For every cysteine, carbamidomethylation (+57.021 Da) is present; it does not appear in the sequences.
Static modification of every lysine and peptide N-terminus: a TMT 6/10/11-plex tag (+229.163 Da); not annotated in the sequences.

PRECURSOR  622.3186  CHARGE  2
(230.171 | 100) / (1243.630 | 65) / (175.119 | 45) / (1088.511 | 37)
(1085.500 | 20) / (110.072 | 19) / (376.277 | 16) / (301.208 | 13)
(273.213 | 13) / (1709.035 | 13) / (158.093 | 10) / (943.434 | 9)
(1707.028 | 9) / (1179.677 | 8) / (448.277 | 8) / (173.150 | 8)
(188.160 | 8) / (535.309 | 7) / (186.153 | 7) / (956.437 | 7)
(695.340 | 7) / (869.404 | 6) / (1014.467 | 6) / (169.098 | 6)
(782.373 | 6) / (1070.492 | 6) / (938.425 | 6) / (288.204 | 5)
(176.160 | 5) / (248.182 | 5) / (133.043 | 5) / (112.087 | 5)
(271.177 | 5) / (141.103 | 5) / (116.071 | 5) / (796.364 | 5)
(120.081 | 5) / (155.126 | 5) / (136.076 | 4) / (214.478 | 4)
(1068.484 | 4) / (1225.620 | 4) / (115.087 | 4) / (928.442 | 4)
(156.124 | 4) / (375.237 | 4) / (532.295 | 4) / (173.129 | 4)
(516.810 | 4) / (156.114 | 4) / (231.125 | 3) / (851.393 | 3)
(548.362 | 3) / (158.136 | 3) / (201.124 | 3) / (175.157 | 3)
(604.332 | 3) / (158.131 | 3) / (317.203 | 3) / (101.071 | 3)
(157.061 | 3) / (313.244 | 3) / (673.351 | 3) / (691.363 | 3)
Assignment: AFSCSSSIR (confidence 80%); alternatively AFSCSSSLR (confidence 15%)
Leucine and isoleucine cannot be told apart here.
Measured neutral mass: 1242.623 Da
Annotated peaks under the best match:
imm R-NH3 112.087
imm F 120.081
imm C(cam) 133.043
y1-NH3 158.093
y1 175.119
tag ion 230.171
y2-NH3 271.177
a1 273.213
y2 288.204
b1 301.208
y3 375.237
b2 448.277
b3 535.309
b4 695.340
b5 782.373
y7 796.364
b6-H2O 851.393
b6 869.404
a7 928.442
b7-H2O 938.425
y8 943.434
b7 956.437
p 1243.630

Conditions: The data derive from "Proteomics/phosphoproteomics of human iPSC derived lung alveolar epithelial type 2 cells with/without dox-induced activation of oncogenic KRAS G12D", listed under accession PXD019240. The origin of the sample is Homo sapiens. Digestion: trypsin. Acquisition instrument: Q Exactive HF-X. Note that fragments of known charge are reported as if singly charged.